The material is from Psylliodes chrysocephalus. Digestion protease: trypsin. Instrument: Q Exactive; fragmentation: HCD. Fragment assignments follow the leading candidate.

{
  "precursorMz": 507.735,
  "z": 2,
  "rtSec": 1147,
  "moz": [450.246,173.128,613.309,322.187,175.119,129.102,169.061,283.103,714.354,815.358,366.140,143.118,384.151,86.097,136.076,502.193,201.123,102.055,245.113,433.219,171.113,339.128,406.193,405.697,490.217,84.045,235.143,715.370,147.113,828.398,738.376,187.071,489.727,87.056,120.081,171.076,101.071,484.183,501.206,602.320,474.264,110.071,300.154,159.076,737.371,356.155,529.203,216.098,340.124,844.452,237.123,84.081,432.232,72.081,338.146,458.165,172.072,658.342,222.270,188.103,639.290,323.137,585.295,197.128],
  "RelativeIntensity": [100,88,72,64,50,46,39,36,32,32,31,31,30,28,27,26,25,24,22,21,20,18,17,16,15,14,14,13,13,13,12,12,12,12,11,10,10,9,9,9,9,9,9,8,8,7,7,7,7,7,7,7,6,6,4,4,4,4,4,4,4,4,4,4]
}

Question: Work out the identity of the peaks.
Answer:
175.119,y1 +R
322.187,y2 +F
450.246,y3 +Q
613.309,y4 +Y
714.354,y5 +T
828.398,y6 +N
187.071,b2 +EG
432.232,y3-H2O
433.219,y3-NH3
405.697,y6-H2O^2+
406.193,y6-NH3^2+
169.061,b2-H2O
283.103,b3-H2O
384.151,b4-H2O
102.055,a1
159.076,a2
172.072,internal GN
188.103,internal NT-CO
216.098,internal NT
84.045,Imm-E-H2O
87.056,Imm-N
101.071,Imm-Q
120.081,Imm-F
136.076,Imm-Y

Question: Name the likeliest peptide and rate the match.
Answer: EGNTYQFR
Probability: 0.99
Alternative assignments: n/a

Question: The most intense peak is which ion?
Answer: The ion at m/z 450.246 is y3, corresponding to the last 3 residues (QFR), charge 1+.

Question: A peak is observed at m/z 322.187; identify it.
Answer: The identity of the m/z 322.187 peak is y2: the last 2 residues (FR), charge 1+.

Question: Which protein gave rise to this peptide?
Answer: non-specific serine/threonine protein kinase (PSYICH_LOCUS4557, A0A9P0CR31), residues 3129 to 3136.